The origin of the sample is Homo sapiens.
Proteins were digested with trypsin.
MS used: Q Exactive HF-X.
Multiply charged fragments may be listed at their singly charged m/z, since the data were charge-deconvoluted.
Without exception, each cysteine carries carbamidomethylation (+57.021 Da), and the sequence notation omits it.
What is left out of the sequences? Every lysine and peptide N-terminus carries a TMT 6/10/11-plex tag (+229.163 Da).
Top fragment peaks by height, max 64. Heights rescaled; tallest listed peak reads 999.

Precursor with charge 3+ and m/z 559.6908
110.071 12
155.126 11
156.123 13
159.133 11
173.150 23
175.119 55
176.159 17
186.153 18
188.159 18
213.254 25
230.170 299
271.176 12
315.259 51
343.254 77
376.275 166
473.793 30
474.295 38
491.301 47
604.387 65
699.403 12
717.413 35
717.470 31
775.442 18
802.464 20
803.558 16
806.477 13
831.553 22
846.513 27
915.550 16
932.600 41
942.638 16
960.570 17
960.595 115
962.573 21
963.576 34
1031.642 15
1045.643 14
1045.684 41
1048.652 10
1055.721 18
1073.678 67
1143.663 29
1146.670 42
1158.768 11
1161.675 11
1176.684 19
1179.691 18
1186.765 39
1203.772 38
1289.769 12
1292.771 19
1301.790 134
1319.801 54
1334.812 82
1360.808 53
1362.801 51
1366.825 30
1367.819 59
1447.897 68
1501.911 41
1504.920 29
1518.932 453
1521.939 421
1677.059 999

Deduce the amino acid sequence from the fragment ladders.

Given a precursor m/z of 559.6908 and a charge of 3+, the neutral mass equals 1676.051 Da.

y ladder (C-terminus first), start = water + proton (19.018):
y1 376.275: +357.257 = K(+229.16)
y2 491.301: +115.026 = D
y3 604.387: +113.086 = L/I
y4 717.470: +113.083 = L/I
y5 846.513: +129.043 = E
y6 1203.772: +357.259 = K(+229.16)
y7 1334.812: +131.040 = M
Last y -> MH+ (whole peptide): 342.25 = L/I with the terminal +229.16

b ladder as read from the N-terminus, with a proton (1.007) as the base:
b1 343.254: +342.247 = L/I with the terminal +229.16
b2 474.295: +131.041 = M
b3 831.553: +357.258 = K(+229.16)
b4 960.595: +129.042 = E
b5 1073.678: +113.083 = L/I
b6 1186.765: +113.087 = L/I
b7 1301.790: +115.025 = D
From the last b ion up to MH+ less water: 357.26 = K(+229.16)

For the matched peptide, LMKEILDK, the calculated mass is 1676.051 Da. The steps do not tell L from I, so the letters chosen there are not shown by the ladders.

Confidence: confident, 99%
Explained peaks:
p: 1677.059
tag ion: 230.170
y1: 376.275
b7: 1301.790
b4: 960.595
y7: 1334.812
b1: 343.254
b5: 1073.678
y3: 604.387
a1: 315.259
y2: 491.301
a5: 1045.684
a4: 932.600
b6: 1186.765
y6: 1203.772
b2: 474.295
y4: 717.470
y5: 846.513
b3: 831.553
a3: 803.558
a6: 1158.768